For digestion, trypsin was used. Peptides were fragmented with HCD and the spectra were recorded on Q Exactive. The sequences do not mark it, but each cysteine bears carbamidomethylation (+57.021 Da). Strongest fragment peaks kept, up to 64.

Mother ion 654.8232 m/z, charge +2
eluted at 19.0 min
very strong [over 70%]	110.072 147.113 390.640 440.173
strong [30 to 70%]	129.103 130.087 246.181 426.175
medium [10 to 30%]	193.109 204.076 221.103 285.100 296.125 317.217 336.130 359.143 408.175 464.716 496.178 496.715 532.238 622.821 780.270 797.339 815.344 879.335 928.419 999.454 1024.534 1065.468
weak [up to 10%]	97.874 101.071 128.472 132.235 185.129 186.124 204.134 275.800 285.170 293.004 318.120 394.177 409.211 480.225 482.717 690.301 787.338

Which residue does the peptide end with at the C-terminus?
Lysine, i.e. K.

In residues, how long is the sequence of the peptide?
A total of 11 residues.

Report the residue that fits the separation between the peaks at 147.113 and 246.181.
Peak-to-peak difference 99.068; matches valine (V), residue mass 99.068.

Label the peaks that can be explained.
[(147.11, "y1 +K"), (246.18, "y2 +V"), (317.22, "y3 +A"), (1024.53, "y9"), (285.10, "b2 +HM(ox)"), (780.27, "b6"), (390.64, "b6²⁺"), (879.34, "b7 +V"), (440.17, "b7²⁺"), (496.72, "b8²⁺ +I"), (532.24, "b9²⁺ +A"), (129.10, "y1-H2O"), (130.09, "y1-NH3"), (221.10, "b2-CH4SO"), (336.13, "b3-CH4SO"), (815.34, "b7-CH4SO"), (928.42, "b8-CH4SO"), (622.82, "prec-CH4SO²⁺"), (185.13, "internal IA"), (496.18, "internal DHEN"), (110.07, "immonium H")]

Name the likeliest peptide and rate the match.
HM(ox)DHENVIAVK 0.98

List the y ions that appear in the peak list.
y1, y2, y3 and y9.

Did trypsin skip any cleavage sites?
No, none.

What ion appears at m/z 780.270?
Peak m/z 780.270 -> b6: the first 6 residues (HMDHEN), charge 1+.